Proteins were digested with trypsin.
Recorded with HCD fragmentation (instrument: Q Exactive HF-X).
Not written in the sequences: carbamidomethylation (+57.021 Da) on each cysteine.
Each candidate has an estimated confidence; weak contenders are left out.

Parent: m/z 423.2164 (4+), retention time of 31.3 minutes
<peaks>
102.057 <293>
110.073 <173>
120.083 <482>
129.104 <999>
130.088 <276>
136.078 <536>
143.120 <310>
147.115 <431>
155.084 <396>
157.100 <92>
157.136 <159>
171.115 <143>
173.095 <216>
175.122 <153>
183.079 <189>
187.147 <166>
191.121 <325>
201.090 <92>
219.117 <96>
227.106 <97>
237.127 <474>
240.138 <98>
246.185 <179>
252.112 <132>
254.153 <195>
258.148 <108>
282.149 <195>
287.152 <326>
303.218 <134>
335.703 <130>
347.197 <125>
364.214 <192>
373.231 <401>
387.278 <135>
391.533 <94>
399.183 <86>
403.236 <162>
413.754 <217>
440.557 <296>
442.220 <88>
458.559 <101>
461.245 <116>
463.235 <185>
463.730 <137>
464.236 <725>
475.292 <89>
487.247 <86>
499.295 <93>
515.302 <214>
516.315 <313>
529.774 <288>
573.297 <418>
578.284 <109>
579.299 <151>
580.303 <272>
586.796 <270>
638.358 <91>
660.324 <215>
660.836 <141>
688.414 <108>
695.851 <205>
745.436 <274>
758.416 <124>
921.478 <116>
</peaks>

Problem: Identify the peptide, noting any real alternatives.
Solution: EAVAFNHYGKPEAEK
Posterior probability: 99%

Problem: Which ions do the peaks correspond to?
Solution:
ion	m/z
y1-18	129.104
y12(3+)	464.236
Imm-Y	136.078
Imm-F	120.083
y1	147.115
y5	573.297
y5(2+)	287.152
internal AF-28	191.121
internal AV-28	143.120
y11(3+)	440.557
a1	102.057
y9(2+)	529.774
y1-17	130.088
y10(2+)	586.796
a2	173.095
y12(2+)	695.851
b3-18	282.149
b2-18	183.079
Imm-H	110.073
internal AV	171.115
internal NH	252.112
y3	347.197
y7	758.416
y8(2+)	461.245
y8	921.478
y10-17(2+)	578.284
y2-18	258.148
internal PE	227.106
internal AF	219.117
y10(3+)	391.533
b2	201.090
internal FNH	399.183

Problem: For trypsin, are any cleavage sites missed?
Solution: There are none.